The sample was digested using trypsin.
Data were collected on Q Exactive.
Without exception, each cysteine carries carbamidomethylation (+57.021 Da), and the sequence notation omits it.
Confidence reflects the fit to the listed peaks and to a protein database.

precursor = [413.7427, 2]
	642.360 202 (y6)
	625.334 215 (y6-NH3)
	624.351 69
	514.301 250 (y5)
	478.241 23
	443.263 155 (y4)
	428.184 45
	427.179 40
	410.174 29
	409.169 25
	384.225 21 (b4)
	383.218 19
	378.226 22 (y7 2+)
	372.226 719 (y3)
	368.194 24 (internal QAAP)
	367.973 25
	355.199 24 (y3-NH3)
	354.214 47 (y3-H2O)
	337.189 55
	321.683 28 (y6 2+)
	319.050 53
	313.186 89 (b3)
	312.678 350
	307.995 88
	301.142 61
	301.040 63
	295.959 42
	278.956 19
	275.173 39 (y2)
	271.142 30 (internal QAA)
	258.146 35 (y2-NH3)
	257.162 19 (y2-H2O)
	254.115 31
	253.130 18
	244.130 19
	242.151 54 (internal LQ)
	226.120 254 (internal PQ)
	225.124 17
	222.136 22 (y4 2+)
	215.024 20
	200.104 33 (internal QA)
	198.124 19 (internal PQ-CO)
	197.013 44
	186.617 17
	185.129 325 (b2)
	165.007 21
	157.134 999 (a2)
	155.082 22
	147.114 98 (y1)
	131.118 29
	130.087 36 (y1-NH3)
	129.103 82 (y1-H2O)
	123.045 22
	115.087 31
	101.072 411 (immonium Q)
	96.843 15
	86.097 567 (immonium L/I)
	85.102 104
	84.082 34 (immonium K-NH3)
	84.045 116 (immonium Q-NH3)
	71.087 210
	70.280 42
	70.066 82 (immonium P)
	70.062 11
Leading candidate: ALQAAPQK [0.99]
PTMs: none
Calculated monoisotopic mass: 825.4709 Da
Mass error: -0.0 ppm
Stretches of unproven order: none